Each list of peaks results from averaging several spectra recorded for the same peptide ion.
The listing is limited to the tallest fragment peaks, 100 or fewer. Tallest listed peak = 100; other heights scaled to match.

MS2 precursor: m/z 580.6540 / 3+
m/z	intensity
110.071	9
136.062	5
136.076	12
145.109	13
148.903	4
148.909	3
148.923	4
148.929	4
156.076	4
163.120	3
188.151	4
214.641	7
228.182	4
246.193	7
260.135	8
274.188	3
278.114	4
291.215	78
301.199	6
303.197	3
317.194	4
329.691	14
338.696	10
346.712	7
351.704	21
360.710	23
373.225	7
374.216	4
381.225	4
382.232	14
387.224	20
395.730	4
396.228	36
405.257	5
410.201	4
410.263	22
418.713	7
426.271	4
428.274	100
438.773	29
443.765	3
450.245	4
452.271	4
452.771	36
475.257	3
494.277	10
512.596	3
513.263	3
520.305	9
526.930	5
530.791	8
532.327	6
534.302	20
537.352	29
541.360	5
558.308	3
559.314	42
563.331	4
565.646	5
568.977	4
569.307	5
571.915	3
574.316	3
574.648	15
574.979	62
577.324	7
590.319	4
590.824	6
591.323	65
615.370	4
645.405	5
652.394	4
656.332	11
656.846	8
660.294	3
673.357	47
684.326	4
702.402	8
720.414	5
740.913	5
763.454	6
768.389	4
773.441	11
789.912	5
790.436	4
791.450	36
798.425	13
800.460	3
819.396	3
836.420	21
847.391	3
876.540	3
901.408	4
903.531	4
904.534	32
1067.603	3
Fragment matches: y1 291.22 | y2 428.27 | y2(2+) 214.64 | y3 559.31 | y4 673.36 | y5 836.42 | y5(2+) 418.71 | y6(2+) 475.26 | y10(2+) 740.91 | y10(3+) 494.28 | b1 260.14 | b3(2+) 317.19 | b4 720.41 | b4(2+) 360.71 | b5 791.45 | b5(2+) 396.23 | b6 904.53 | b6(2+) 452.77 | b7 1067.60 | b7(2+) 534.30 | b8(2+) 591.32 | b9(2+) 656.85 | y1-NH3 274.19 | y2-H2O 410.26 | y4-NH3 656.33 | y5-NH3 819.40 | y5-NH3(2+) 410.20 | b3-H2O 615.37 | b4-H2O 702.40 | b4-H2O(2+) 351.70 | b5-H2O 773.44 | b5-H2O(2+) 387.22 | b6-H2O(2+) 443.77 | a5 763.45 | a6 876.54 | parent-H2O(3+) 574.65 | parent-NH3(3+) 574.98 | internal YN 278.11 | internal K(+144.10)TSA 532.33 | imm(H) 110.07 | imm(Y) 136.08 | tag ion 145.11
Best hit: (+144.10)-DK(+144.10)TSALYNMHK(+144.10)
Certainty: 99%
Lower-ranked matches: none
Chemical formula: C68[13C]9H126N19[15N]3O21S
Monoisotopic mass: 1738.9402 Da
Intensity explained: 72%
Backbone bonds with an ion: 9 of 10
Residues whose order the peaks leave open: K2-T3

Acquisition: Sampled organism(s): Plasmodium falciparum. Fragmentation = HCD.